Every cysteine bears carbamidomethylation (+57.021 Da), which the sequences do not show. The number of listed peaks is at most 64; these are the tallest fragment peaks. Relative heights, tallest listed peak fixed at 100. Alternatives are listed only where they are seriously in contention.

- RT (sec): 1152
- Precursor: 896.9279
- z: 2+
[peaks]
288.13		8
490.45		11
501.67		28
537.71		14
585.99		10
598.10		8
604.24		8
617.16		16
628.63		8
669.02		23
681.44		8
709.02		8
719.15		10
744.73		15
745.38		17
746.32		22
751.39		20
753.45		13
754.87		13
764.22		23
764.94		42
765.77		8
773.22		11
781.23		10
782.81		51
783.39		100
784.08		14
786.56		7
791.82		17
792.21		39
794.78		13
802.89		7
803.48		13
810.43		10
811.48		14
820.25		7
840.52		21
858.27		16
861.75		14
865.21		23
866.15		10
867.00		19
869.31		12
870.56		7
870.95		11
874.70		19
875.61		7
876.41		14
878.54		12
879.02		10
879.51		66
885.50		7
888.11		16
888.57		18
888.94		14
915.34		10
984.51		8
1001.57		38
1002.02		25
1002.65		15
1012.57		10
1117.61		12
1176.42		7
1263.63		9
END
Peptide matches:
- TSSTNGEDQKQSQNLR | 90%
Modified residues: none | Formula: C69H117N25O31 | Precursor error: +3.6 ppm | Backbone bonds with an ion: 7 of 15 | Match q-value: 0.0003 | Protein match: Caffeoyl-CoA O-methyltransferase 1 (CCOAOMT1, O49499) | Protein positions: 11-26 | Species: Arabidopsis thaliana | Measured neutral mass: 1791.841 Da
Fragment assignments: 288.13: y2, 617.16: y5, 709.02: y12^2, 745.38: y6, 753.45: b14^2, 792.21: b8, 802.89: y14^2, 888.11: prec-H2O^2, 984.51: y8-NH3, 1001.57: y8, 1176.42: b11, 1263.63: b12

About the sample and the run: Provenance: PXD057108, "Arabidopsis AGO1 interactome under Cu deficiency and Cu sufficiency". The origin of the sample is Arabidopsis thaliana. Sample conditions: strain: Col-0; material: seedlings; time: 12 days growth; extract: Strep-Tactin affinity purification of TST-AGO1 complexes. Protease used: trypsin. Setup: Orbitrap Fusion, CID. Fragment masses are of low resolution, good to about 0.5 m/z.